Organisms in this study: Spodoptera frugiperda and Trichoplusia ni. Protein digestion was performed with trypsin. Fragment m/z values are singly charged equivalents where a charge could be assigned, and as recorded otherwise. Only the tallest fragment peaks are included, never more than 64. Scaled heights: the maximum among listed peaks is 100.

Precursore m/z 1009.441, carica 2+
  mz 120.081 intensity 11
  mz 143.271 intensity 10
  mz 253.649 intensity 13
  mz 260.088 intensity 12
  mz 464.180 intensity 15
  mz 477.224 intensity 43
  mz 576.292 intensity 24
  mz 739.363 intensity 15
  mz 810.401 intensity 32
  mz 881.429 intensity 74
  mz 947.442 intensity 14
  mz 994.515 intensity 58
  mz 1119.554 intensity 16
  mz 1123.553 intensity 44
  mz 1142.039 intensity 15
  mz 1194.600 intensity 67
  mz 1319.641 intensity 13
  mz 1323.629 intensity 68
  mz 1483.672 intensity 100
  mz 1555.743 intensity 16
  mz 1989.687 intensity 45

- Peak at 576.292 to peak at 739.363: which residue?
  The peaks are 163.071 apart, matching tyrosine (Y) with residue mass 163.063.

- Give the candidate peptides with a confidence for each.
  SGDFGAC(+57.02)EAELAAYVAAC(+57.02)R
Certainty: 0.99
Alternative assignments: none

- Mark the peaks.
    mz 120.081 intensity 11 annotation immonium F
  mz 143.271 intensity 10 annotation ?
  mz 253.649 intensity 13 annotation ?
  mz 260.088 intensity 12 annotation b3
  mz 464.180 intensity 15 annotation b5
  mz 477.224 intensity 43 annotation y4
  mz 576.292 intensity 24 annotation y5
  mz 739.363 intensity 15 annotation y6
  mz 810.401 intensity 32 annotation y7
  mz 881.429 intensity 74 annotation y8
  mz 947.442 intensity 14 annotation ?
  mz 994.515 intensity 58 annotation y9
  mz 1119.554 intensity 16 annotation ?
  mz 1123.553 intensity 44 annotation y10
  mz 1142.039 intensity 15 annotation ?
  mz 1194.600 intensity 67 annotation y11
  mz 1319.641 intensity 13 annotation ?
  mz 1323.629 intensity 68 annotation y12
  mz 1483.672 intensity 100 annotation y13
  mz 1555.743 intensity 16 annotation ?
  mz 1989.687 intensity 45 annotation ?

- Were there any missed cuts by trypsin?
  It has none.